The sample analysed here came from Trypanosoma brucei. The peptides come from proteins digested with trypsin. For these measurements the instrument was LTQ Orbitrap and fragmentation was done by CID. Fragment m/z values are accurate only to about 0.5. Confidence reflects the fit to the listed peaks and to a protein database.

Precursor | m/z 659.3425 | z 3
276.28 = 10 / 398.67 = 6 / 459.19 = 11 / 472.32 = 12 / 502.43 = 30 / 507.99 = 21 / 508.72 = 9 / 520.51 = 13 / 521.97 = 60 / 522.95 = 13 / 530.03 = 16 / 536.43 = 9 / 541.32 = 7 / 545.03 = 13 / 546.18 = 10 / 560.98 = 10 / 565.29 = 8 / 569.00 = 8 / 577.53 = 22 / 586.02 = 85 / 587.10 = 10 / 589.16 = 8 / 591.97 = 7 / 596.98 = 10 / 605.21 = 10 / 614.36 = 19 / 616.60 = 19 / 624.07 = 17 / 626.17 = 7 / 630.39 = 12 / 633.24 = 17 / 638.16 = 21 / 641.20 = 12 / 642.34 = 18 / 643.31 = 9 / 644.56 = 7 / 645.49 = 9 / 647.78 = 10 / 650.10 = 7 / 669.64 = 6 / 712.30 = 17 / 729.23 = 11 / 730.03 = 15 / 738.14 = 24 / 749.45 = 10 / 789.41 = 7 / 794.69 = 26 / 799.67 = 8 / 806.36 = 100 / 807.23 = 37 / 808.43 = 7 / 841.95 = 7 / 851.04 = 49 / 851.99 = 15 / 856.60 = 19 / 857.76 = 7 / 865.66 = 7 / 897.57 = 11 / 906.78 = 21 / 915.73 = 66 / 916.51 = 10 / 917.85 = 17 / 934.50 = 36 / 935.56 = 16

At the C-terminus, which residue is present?
K, that is, lysine.

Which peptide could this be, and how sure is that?
VRFVPISGWQGDNMIEK
Match probability: 99%

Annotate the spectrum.
276.28 y2
502.43 b4
520.51 y4
521.97 b9^2+
560.98 y9^2+
586.02 b10^2+
614.36 b11^2+
633.24 y11^2+
729.23 b13^2+ or y13-H2O^2+
738.14 y13^2+
749.45 y6
789.41 y7-NH3
794.69 b14^2+
799.67 b7
806.36 y7
807.23 y7 iso1
841.95 b15-H2O^2+
851.04 b15^2+
856.60 b8
857.76 b8 iso1
915.73 b16^2+
934.50 y8
935.56 y8 iso1